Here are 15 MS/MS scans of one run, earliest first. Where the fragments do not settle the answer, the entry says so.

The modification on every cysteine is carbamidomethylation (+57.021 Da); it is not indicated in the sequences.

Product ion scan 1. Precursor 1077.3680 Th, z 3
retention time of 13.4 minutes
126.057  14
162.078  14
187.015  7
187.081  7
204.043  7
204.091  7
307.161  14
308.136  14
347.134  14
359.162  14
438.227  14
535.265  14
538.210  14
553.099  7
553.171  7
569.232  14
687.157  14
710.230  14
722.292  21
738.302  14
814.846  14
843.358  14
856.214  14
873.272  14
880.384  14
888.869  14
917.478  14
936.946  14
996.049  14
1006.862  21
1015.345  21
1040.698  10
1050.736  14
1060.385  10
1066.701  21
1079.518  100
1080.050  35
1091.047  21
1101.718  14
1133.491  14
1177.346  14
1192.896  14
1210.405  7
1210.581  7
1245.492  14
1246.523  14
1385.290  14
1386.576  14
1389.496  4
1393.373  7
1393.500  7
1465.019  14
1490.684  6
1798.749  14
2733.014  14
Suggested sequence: no confident match

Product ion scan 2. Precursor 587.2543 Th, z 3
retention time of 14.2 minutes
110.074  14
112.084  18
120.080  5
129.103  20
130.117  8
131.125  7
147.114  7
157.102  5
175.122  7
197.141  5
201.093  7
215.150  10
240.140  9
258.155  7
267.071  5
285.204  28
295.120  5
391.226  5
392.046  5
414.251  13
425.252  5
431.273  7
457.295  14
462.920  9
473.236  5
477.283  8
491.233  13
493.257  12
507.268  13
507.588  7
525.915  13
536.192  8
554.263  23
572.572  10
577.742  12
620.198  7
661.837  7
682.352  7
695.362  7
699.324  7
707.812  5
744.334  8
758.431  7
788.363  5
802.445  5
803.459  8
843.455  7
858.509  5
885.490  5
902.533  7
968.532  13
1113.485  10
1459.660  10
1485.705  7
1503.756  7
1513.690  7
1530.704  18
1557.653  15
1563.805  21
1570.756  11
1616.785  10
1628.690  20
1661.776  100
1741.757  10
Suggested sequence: unidentified

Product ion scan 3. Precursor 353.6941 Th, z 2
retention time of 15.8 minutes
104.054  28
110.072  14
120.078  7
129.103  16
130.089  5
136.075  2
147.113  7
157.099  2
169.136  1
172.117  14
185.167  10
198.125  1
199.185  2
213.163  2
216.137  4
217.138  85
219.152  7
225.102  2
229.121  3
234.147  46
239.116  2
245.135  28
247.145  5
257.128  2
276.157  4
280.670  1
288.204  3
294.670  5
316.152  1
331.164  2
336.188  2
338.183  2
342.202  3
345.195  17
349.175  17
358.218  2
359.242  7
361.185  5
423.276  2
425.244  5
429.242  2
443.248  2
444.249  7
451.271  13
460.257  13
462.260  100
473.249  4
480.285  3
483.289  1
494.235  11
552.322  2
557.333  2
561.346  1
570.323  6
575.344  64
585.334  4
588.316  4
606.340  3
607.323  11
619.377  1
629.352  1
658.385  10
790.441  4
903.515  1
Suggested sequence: unassigned

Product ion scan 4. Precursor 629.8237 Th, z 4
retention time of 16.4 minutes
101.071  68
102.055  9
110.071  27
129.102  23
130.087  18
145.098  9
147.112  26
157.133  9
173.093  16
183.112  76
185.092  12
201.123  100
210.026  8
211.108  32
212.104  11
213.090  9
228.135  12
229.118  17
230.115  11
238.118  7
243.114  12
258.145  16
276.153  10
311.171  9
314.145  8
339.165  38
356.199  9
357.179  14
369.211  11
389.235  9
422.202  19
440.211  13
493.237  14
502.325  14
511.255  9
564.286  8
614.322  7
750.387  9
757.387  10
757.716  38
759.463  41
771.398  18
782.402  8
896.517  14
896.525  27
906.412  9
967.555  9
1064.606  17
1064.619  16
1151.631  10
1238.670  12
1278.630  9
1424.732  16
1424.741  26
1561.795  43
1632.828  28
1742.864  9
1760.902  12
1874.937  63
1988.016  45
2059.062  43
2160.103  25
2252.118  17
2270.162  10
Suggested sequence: EVQTALNQAHGESSPAHKELLEK (0.99)
PTMs: none | Mass error: -0.4 ppm
Identified fragments: 101.07 [Imm-Q], 102.06 [a1], 110.07 [Imm-H], 129.10 [y1-H2O], 130.09 [y1-NH3], 145.10 [int. TA-CO], 147.11 [y1], 173.09 [int. TA], 185.09 [int. SP], 201.12 [a2], 211.11 [b2-H2O], 212.10 [int. QT-H2O], 228.14 [int. VQ], 229.12 [b2], 230.12 [int. QT], 258.15 [y2-H2O], 276.15 [y2], 314.15 [int. NQA], 339.17 [b3-H2O], 357.18 [b3], 389.24 [y3], 440.21 [b4-H2O], 502.33 [y4], 511.26 [b5-H2O], 759.46 [y6], 896.52 [y7], 967.56 [y8], 1064.61 [y9], 1151.63 [y10], 1238.67 [y11], 1278.63 [b12], 1424.74 [y13], 1561.80 [y14], 1632.83 [y15], 1742.86 [y16-H2O], 1760.90 [y16], 1874.94 [y17], 1988.02 [y18], 2059.06 [y19], 2160.10 [y20], 2270.16 [y21-H2O]

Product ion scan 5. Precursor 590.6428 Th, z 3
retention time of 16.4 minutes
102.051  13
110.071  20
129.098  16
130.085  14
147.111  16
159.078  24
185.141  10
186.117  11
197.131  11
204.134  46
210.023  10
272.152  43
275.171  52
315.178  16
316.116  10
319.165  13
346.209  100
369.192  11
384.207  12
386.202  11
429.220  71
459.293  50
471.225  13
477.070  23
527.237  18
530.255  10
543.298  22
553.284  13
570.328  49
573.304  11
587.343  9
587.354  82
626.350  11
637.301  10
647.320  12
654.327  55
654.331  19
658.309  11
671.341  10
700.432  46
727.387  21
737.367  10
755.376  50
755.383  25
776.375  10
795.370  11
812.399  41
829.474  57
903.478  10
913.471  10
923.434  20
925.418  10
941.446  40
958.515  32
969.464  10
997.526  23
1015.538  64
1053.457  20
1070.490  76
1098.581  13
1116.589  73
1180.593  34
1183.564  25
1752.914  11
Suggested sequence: TGRNPQTGEEIQIAAGK (0.99)
PTMs: none | Mass error: -0.1 ppm
Identified fragments: 130.09 [y1-NH3], 147.11 [y1], 159.08 [b2], 204.13 [y2], 275.17 [y3], 315.18 [b3], 316.12 [int. GEE], 346.21 [y4], 369.19 [b7-H2O²⁺], 429.22 [b4], 459.29 [y5], 471.23 [b9²⁺], 527.24 [b10-NH3²⁺], 570.33 [y6-NH3], 587.35 [y6], 637.30 [b6-NH3], 647.32 [b12-H2O²⁺], 654.33 [b6], 671.34 [y13²⁺], 700.43 [y7], 727.39 [a7], 737.37 [b7-H2O], 755.38 [b7], 795.37 [b8-NH3], 812.40 [b8], 829.47 [y8], 923.43 [b9-H2O], 941.45 [b9], 958.52 [y9], 997.53 [y10-H2O], 1015.54 [y10], 1053.46 [b10-NH3], 1070.49 [b10], 1098.58 [y11-H2O], 1116.59 [y11], 1183.56 [b11]

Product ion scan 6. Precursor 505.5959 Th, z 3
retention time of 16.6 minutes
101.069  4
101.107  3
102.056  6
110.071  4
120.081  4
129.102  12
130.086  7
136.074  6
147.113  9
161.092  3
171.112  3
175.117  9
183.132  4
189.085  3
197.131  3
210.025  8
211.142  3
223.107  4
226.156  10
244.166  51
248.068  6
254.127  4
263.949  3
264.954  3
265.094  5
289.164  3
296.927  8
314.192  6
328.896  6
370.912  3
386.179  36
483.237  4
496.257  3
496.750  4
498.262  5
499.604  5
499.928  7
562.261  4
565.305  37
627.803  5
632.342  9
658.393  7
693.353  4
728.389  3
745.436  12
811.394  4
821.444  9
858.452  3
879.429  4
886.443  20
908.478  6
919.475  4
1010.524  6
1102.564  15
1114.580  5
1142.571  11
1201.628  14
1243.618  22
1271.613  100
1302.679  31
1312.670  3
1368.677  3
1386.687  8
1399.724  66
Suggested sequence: NRDPLNREFEPK (0.99)
PTMs: none | Mass error: +1.4 ppm
Identified fragments: 101.11 [Imm-K], 102.06 [Imm-E], 120.08 [Imm-F], 129.10 [y1-H2O], 130.09 [y1-NH3], 147.11 [y1], 226.16 [y2-H2O], 244.17 [y2], 254.13 [b2-NH3], 386.18 [b3], 483.24 [b4], 498.26 [b8²⁺], 499.93 [prec-NH3³⁺], 562.26 [int. REFE], 565.31 [y9²⁺], 627.80 [b10-NH3²⁺], 919.48 [y7], 1114.58 [a9], 1142.57 [b9], 1243.62 [a10], 1271.61 [b10], 1368.68 [b11]

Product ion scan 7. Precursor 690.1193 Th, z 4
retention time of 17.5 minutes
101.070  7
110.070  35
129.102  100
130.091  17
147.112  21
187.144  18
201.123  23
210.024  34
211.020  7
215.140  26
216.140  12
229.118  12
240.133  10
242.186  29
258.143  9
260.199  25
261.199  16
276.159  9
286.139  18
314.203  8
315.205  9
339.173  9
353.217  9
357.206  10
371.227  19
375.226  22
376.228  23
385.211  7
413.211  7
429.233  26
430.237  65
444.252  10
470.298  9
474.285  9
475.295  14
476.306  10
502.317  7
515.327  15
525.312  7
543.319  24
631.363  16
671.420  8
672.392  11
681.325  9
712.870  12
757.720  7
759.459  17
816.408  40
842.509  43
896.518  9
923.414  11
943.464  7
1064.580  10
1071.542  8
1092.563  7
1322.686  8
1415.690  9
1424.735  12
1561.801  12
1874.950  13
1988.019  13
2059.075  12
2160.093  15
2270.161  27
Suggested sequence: LKEVQTALNQAHGESSPAHKELLEK (0.99)
PTMs: none | Mass error: +0.9 ppm
Identified fragments: 101.07 [Imm-Q], 110.07 [Imm-H], 129.10 [y1-H2O], 147.11 [y1], 242.19 [b2], 258.14 [y2-H2O], 276.16 [y2], 353.22 [b3-H2O], 371.23 [b3], 470.30 [b4], 502.32 [y4], 631.36 [y5], 712.87 [y13²⁺], 759.46 [y6], 896.52 [y7], 1071.54 [y20-H2O²⁺], 1322.69 [y24²⁺], 1424.74 [y13], 1561.80 [y14], 1874.95 [y17], 1988.02 [y18], 2059.08 [y19], 2160.09 [y20], 2270.16 [y21-H2O]

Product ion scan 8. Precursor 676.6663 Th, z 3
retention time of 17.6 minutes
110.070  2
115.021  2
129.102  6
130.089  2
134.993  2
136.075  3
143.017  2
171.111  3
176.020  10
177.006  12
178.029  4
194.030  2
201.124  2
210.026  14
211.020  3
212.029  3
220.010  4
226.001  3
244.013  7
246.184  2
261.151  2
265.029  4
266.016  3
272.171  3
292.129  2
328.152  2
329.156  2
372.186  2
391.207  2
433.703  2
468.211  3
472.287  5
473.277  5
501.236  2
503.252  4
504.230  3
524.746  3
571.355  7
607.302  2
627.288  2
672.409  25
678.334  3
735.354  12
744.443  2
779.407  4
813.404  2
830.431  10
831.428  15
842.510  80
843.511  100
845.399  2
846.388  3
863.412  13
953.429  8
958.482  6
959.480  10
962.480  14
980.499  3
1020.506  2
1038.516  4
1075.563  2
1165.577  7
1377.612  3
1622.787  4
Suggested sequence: YSLHGGHNSIVQGANFGNR (0.90)
PTMs: none | Mass error: +2.4 ppm
Identified fragments: 110.07 [Imm-H], 136.08 [Imm-Y], 329.16 [y3-NH3], 433.70 [b8²⁺], 468.21 [b9-H2O²⁺], 524.75 [b10-H2O²⁺], 607.30 [y5], 678.33 [y6], 735.35 [y7], 846.39 [y8-NH3], 863.41 [y8], 953.43 [b9], 962.48 [y9], 1075.56 [y10], 1165.58 [b11]

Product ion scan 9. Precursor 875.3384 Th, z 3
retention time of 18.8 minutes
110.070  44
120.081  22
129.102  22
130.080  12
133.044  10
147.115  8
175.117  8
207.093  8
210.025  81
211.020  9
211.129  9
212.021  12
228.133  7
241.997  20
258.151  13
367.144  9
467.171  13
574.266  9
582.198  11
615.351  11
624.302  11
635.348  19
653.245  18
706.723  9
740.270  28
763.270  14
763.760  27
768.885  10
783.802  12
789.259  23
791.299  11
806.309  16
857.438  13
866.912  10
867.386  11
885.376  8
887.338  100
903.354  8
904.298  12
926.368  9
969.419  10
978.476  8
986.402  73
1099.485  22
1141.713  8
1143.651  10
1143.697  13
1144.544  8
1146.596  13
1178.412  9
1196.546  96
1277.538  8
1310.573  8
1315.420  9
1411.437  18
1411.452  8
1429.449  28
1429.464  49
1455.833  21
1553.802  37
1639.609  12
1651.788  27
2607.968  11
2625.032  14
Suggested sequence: HNDCFDHNNCNPIVFSADCCK (0.90)
PTMs: only the fixed ones | Mass error: -6.2 ppm
Identified fragments: 110.07 [Imm-H], 120.08 [Imm-F], 129.10 [y1-H2O], 133.04 [Imm-C(cam)], 147.12 [y1], 467.17 [y3], 582.20 [y4], 615.35 [int. PIVFSA], 653.25 [y5], 740.27 [y6], 763.27 [b12²⁺], 789.26 [b6], 887.34 [y7], 986.40 [y8], 1099.49 [y9], 1196.55 [y10], 1310.57 [y11], 1411.45 [b11-NH3]

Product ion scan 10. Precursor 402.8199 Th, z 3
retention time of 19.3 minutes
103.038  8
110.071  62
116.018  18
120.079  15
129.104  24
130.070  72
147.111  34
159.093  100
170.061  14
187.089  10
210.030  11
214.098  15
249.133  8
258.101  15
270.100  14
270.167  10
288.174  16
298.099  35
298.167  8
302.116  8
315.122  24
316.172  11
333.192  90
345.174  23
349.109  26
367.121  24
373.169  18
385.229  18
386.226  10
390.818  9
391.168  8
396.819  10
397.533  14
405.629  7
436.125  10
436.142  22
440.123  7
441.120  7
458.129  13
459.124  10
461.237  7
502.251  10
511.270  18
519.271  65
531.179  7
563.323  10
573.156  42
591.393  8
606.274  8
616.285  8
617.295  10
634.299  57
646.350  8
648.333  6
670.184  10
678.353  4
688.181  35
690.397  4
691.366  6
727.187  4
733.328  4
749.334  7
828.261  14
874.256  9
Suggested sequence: HCCDDWWK (0.99)
PTMs: only the fixed ones | Mass error: -0.3 ppm
Identified fragments: 110.07 [Imm-H], 147.11 [y1], 159.09 [Imm-W], 270.10 [a2], 298.10 [b2], 302.12 [int. DW], 333.19 [y2], 345.17 [int. WW-CO], 373.17 [int. WW], 396.82 [prec-H2O³⁺], 440.12 [b3-H2O], 458.13 [b3], 502.25 [y3-NH3], 519.27 [y3], 573.16 [b4], 616.29 [y4-H2O], 634.30 [y4], 688.18 [b5], 749.33 [y5], 874.26 [b6]

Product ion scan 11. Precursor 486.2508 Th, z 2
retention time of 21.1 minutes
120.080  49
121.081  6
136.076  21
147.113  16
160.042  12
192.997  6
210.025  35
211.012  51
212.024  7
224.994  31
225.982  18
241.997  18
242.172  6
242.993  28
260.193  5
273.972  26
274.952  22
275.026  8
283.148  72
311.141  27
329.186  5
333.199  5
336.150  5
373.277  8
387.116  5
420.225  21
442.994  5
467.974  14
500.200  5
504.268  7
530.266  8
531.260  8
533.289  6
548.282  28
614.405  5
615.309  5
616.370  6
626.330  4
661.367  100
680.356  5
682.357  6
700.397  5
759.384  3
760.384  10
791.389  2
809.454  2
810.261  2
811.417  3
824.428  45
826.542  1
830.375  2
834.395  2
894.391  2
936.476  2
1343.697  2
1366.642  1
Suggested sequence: FYIQSWK (0.90)
PTMs: none | Mass error: -4.3 ppm
Identified fragments: 120.08 [Imm-F], 121.08 [Imm-F M+1], 136.08 [Imm-Y], 147.11 [y1], 283.15 [a2], 311.14 [b2], 420.23 [y3], 530.27 [y4-H2O], 531.26 [y4-NH3], 548.28 [y4], 661.37 [y5], 824.43 [y6]

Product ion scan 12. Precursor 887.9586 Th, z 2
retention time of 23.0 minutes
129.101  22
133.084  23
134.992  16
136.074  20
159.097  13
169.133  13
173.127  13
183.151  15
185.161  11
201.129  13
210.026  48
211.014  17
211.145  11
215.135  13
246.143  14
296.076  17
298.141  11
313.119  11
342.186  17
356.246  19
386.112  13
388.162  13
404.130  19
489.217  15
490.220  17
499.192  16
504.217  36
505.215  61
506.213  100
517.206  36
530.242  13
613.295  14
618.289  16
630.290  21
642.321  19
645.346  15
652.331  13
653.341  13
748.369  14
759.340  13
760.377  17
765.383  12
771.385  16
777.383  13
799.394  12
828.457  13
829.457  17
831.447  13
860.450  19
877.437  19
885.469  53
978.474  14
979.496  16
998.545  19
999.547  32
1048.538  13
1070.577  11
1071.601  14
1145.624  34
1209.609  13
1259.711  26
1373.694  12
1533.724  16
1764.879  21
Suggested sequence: ECNLIFIGPSPEAISK (0.90)
PTMs: only the fixed ones | Mass error: +3.1 ppm
Identified fragments: 129.10 [y1-H2O], 386.11 [b3-H2O], 404.13 [b3], 499.19 [b4-H2O], 517.21 [b4], 630.29 [b5], 759.34 [b6-H2O], 828.46 [y8], 885.47 [y9], 998.55 [y10], 1145.62 [y11]

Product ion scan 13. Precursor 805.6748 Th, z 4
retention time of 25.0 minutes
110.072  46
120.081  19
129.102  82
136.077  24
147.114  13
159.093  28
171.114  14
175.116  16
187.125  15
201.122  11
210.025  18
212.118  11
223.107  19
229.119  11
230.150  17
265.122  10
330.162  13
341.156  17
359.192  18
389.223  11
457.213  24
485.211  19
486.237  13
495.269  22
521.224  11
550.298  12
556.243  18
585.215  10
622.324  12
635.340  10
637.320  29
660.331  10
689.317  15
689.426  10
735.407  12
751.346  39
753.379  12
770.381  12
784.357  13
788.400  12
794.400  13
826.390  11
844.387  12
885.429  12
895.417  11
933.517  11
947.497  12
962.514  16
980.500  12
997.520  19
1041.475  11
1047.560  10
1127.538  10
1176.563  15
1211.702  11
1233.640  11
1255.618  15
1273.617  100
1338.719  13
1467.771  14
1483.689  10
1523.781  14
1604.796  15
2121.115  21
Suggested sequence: TKEYLDIVHLLLEEHLPNEDEKATLEK (0.90)
PTMs: none | Mass error: -0.3 ppm
Identified fragments: 110.07 [Imm-H], 129.10 [y1-H2O], 136.08 [Imm-Y], 147.11 [y1], 230.15 [b2], 359.19 [b3], 521.22 [int. EYLD], 550.30 [b9²⁺], 585.22 [int. PNEDE], 635.34 [b5], 637.32 [y11²⁺], 689.43 [y6], 753.38 [y19³⁺], 962.51 [b8], 997.52 [y25³⁺], 1176.56 [y10], 1255.62 [y11-H2O], 1273.62 [y11], 1523.78 [y13], 2121.12 [y18]

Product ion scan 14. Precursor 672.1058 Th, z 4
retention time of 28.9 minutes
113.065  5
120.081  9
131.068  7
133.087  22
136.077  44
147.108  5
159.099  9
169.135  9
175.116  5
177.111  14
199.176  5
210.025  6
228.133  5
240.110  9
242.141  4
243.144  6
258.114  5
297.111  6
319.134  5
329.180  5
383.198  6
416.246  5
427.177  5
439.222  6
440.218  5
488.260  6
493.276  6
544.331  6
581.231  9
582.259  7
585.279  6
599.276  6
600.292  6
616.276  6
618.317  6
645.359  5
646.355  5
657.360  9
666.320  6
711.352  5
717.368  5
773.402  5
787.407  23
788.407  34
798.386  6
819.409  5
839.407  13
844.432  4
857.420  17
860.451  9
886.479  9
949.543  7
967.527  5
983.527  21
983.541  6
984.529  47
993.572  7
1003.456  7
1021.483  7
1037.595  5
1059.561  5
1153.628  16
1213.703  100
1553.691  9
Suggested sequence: QEWATIGAYIQTGLGLPVNEQQLR (0.90)
PTMs: none | Mass error: +0.7 ppm
Identified fragments: 136.08 [Imm-Y], 175.12 [y1], 228.13 [int. GLG], 440.22 [int. PVNE], 544.33 [y4], 616.28 [b5], 711.35 [b6-H2O], 787.41 [y6], 839.41 [b8-H2O], 857.42 [b8], 886.48 [y7], 983.53 [y8], 1003.46 [b9-NH3], 1153.63 [y10]

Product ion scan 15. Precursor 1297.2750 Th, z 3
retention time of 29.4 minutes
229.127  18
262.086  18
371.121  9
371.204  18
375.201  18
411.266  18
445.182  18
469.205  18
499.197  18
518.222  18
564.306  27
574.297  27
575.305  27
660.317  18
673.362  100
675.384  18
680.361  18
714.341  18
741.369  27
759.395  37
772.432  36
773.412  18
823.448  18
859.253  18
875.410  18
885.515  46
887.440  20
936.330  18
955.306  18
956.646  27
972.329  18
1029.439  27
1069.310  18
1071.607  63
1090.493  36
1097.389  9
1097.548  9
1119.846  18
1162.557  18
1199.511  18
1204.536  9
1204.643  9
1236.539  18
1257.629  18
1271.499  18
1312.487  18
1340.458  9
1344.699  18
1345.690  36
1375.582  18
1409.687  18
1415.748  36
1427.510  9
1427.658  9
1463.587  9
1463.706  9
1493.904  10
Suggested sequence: TTSLQEVQDSDDADEIQIELEDASDAWLVVAQEAR (0.90)
PTMs: none | Mass error: +0.2 ppm
Identified fragments: 229.13 [y2-NH3], 375.20 [y3], 574.30 [y5], 660.32 [b6], 673.36 [y6], 741.37 [b7-H2O], 759.40 [b7], 772.43 [y7], 885.52 [y8], 887.44 [b8], 1071.61 [y9], 1204.54 [b11], 1344.70 [y12], 1415.75 [y13]

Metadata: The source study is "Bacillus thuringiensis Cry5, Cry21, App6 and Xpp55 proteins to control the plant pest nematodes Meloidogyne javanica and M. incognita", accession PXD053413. The sample was taken from Bacillus thuringiensis. The study tested the toxicity of Bacillus thuringiensis crystal proteins (Cry5, Cry21, App6, Xpp55) against the root-knot nematodes Meloidogyne javanica and M. incognita, in vitro and in planta with wild Bt strains. A single proteomic run was acquired, probably to identify the crystal proteins of a Bt strain. Proteolytic enzyme: trypsin. Tandem mass spectra were obtained on TripleTOF 6600.